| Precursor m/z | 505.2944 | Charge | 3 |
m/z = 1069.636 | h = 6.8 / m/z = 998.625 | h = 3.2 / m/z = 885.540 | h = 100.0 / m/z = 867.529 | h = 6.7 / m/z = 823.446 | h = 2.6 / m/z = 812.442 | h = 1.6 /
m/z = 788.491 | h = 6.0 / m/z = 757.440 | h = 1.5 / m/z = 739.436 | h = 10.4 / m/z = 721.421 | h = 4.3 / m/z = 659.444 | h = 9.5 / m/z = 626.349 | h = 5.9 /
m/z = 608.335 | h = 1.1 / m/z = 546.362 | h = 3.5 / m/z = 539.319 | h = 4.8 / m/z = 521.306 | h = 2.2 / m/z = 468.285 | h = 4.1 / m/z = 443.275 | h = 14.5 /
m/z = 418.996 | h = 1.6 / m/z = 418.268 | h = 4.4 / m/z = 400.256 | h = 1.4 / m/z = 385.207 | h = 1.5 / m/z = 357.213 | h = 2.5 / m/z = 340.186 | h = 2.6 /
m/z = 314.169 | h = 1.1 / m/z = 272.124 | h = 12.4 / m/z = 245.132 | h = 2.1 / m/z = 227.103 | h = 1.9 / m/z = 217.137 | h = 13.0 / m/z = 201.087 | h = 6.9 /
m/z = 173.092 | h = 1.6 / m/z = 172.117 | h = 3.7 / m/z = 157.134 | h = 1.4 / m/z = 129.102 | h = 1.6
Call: MIAEAIPELKASIK (99%)
Mods: none
Calculated mass: 1512.8586 Da
Backbone bonds with an ion: 7 of 13
Order taken from the database: M1-I2, A3-A5, A11-K14
Fragment matches: 129.102 y1-H2O, 173.092 int. AE-CO, 201.087 int. AE, 217.137 a2, 227.103 int. PE, 245.132 b2, 272.124 int. AEA, 314.169 int. IAE, 340.186 int. IPE, 385.207 int. IAEA, 400.256 y4-H2O, 418.268 y4, 443.275 y8(2+), 468.285 int. PELK, 539.319 int. PELKA, 546.362 y5, 626.349 int. PELKAS, 659.444 y6, 757.440 precursor(2+), 788.491 y7, 867.529 y8-H2O, 885.540 y8, 998.625 y9

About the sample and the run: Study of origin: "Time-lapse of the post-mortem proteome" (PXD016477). Material from Mus musculus was analysed. Sample details: strain: CBB6F1; material: mandible (dentary); genotype: wild type; treatment: post-mortem at 21 °C; time: 24 h post-mortem. Proteolysis was carried out with trypsin. The mass spectrometer used for acquisition was Q Exactive.